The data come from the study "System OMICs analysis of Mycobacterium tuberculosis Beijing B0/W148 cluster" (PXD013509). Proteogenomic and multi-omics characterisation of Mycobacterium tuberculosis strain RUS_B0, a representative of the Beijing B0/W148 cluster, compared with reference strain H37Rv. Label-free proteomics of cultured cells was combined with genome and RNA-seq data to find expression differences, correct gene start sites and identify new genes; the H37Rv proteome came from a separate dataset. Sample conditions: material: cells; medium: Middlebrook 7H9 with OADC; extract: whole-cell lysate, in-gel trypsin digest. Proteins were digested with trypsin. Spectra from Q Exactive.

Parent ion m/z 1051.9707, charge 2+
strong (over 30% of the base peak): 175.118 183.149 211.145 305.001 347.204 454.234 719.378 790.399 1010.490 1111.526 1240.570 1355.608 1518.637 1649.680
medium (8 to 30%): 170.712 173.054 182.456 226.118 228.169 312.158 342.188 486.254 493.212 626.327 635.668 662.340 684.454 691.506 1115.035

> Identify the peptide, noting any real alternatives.
DGAPLMYDETGYAGLSDTAR - 99%

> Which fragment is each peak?
b2: 173.054
y1: 175.118
int(PL-28): 183.149
int(PL): 211.145
int(GAP): 226.118
y3: 347.204
b5: 454.234
y6: 662.340
y7: 719.378
y8: 790.399
y10: 1010.490
y11: 1111.526
y12: 1240.570
y13: 1355.608
y14: 1518.637
y15: 1649.680

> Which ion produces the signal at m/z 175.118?
The peak at m/z 175.118 is y1: the last residue (R), charge 1+.